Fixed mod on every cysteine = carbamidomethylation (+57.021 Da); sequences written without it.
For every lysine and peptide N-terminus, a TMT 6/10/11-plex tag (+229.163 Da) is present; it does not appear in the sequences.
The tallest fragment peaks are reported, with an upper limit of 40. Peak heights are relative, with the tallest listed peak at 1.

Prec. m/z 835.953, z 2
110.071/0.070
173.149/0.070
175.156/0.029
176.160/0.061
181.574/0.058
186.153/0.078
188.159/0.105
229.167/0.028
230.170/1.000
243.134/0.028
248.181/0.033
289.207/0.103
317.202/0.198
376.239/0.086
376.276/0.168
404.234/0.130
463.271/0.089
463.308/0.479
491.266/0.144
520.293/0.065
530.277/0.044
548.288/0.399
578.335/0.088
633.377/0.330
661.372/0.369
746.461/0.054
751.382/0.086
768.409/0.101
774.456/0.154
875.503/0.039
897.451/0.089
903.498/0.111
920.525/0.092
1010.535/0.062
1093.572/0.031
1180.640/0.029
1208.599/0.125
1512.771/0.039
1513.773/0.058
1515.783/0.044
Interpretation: SSSGLLEW(kyn)DSK
ID confidence: 0.90
Other contenders: none in contention
Calculated monoisotopic mass: 1669.8929 Da | Bond coverage: 10 of 10 | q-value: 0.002 | Organism: Mus musculus | Residues whose order the peaks leave open: none
Matched peaks:
y1	376.276
y2	463.308
y3	578.335
y4	768.409
y5	897.451
y6	1010.535
y8	1180.640
b1	317.202
b2	404.234
b3	491.266
b4	548.288
b5	661.372
b6	774.456
b7	903.498
b8	1093.572
b9	1208.599
y4-NH3	751.382
b4-H2O	530.277
a1	289.207
a2	376.239
a3	463.271
a4	520.293
a5	633.377
a6	746.461
a7	875.503
int. LE	243.134
whole tag	230.170

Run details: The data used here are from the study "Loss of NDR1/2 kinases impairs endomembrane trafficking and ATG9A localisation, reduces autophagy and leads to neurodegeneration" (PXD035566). Organism(s): Mus musculus. Sample details: strain: C57BL/6J background; material: hippocampus; time: postnatal day 20; extract: total proteome (phospho-enrichment flow-through), high-pH reversed-phase fraction; tmt mix: 5 control and 5 Ndr1/2 double knockout hippocampi; fraction: high-pH fraction 4. Enzyme: trypsin. The instrument was Orbitrap Eclipse, and the fragmentation method was HCD.